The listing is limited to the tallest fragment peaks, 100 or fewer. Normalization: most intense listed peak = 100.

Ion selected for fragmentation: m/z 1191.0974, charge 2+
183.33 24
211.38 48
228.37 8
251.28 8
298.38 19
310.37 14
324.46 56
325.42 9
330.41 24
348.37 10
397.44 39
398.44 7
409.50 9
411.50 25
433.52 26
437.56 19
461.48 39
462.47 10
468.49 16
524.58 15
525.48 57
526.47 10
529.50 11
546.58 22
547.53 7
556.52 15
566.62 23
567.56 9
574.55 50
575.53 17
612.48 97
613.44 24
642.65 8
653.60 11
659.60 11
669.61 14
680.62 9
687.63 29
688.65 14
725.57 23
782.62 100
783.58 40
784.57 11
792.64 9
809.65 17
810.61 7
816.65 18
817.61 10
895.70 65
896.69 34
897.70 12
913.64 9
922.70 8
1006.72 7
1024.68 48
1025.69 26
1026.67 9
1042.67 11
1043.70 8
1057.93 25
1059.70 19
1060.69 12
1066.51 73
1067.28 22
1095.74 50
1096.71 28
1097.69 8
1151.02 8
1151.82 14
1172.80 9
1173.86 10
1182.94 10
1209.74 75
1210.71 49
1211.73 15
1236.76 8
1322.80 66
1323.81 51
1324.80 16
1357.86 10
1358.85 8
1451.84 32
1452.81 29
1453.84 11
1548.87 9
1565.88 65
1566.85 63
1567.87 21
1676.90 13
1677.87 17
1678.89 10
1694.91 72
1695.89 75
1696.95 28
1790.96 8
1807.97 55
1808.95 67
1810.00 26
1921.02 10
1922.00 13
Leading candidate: YSPLLLENELNAELGLSGASM[Dioxidation]K (fairly confident, 90%)
Modifications: dioxidation on M21
Molecular formula: C103H169N25O37S
Theoretical neutral mass: 2380.1832 Da
Bond coverage: 19 of 21
Measured neutral mass: 2380.180 Da
Residues whose order the peaks leave open: Y1-S2, M21-K22
Fragment ions:
  782.62 y8
  612.48 y6
  1209.74 y12
  1695.89 y16 isotope
  1066.51 y20++
  1694.91 y16
  1808.95 y17 isotope
  1322.80 y13
  1565.88 y15
  895.70 y9
  1566.85 y15 isotope
  525.48 y5
  1807.97 y17
  1323.81 y13 isotope
  574.55 b5
  1095.74 y11
  1210.71 y12 isotope
  1024.68 y10
  783.58 y8 isotope
  461.48 b4
  397.44 y3
  896.69 y9 isotope
  1451.84 y14
  1452.81 y14 isotope
  687.63 b6
  1096.71 y11 isotope
  1025.69 y10 isotope
  433.52 a4
  613.44 y6 isotope
  330.41 b3-H2O
  725.57 y7
  546.58 a5
  1059.70 b9
  816.65 b7
  575.53 b5 isotope
  1677.87 y16-NH3
  468.49 y4
  556.52 b5-H2O
  310.37 y2
  669.61 b6-H2O
  688.65 b6 isotope
  1676.90 y16-H2O
  1922.00 y18 isotope
  1060.69 b9 isotope
  1042.67 b9-NH3
  659.60 a6
  526.47 y5 isotope
  1357.86 b12
  1678.89 y16-NH3 isotope
  817.61 b7 isotope
  348.37 b3
  1921.02 y18
  462.47 b4 isotope
  913.64 b8-NH3
  1548.87 y15-NH3
  1172.80 b10
  1043.70 b9-NH3 isotope
  251.28 b2
  1358.85 b12 isotope
  1790.96 y17-NH3
  398.44 y3 isotope
  1006.72 y10-H2O

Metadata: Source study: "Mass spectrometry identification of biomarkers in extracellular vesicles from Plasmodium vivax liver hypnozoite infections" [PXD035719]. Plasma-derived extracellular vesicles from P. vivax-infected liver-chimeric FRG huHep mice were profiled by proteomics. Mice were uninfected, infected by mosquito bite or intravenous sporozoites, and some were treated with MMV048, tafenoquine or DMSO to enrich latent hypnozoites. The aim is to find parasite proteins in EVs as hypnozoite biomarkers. Sample details: material: plasma extracellular vesicles. Proteolysis was carried out with trypsin. The instrument was Orbitrap Fusion Lumos, and the fragmentation method was HCD. Fragment tolerance: 0.5 m/z.